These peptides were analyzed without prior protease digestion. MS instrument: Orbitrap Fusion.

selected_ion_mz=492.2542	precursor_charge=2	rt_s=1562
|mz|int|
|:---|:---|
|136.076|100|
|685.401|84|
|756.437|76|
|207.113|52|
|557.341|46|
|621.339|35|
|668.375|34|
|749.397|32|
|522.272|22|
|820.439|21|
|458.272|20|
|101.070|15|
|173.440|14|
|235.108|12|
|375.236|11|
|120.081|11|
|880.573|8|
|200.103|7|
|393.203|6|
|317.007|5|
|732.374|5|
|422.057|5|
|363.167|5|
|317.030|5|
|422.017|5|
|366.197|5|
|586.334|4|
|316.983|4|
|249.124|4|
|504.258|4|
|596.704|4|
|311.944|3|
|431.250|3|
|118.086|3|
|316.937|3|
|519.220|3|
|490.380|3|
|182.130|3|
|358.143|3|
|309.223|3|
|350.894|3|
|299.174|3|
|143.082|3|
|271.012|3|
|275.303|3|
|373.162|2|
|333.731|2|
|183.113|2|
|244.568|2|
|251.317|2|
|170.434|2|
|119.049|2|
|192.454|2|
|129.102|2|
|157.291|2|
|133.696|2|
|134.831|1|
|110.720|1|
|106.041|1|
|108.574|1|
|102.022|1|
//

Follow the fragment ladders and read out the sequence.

The precursor has m/z 492.2542 and charge 2+, which gives a neutral mass of 982.494 Da.

With water plus a proton (19.018) as the starting point, the y ladder from the C-terminus reads:
y1 118.086: +99.068 = V
y3 375.236: +257.150 = possibly E + K, or R + T
y4 522.272: +147.036 = M(+15.99)
y5 621.339: +99.067 = V
y6 749.397: +128.058 = Q
y7 820.439: +71.042 = A
What is left from the last y ion to MH+: 163.06 = Y

b series (read from the N-terminus; start 1.007, a proton):
b2 235.108: +234.101 = possibly A + Y, or F + S, or H + P
b3 363.167: +128.059 = Q

These singly charged ions give only part of the sequence: YAQVM(ox){257.150}V.

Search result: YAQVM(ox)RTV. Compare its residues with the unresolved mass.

- RT: calculated 257.149, observed 257.150
Calculated mass 982.491 Da; observed 982.494 Da.

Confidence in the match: 0.99
Fragment assignments: Q immonium 101.070, y1 118.086, Y immonium 136.076, int(AQ) 200.103, a2 207.113, b2 235.108, int(AQV) 299.174, b3 363.167, y6-H2O^2 366.197, y3 375.236, y4-CH4SO 458.272, y4-H2O 504.258, y4 522.272, y5-CH4SO 557.341, y5 621.339, y6-CH4SO 685.401, y6-NH3 732.374, y6 749.397, y7-CH4SO 756.437, y7 820.439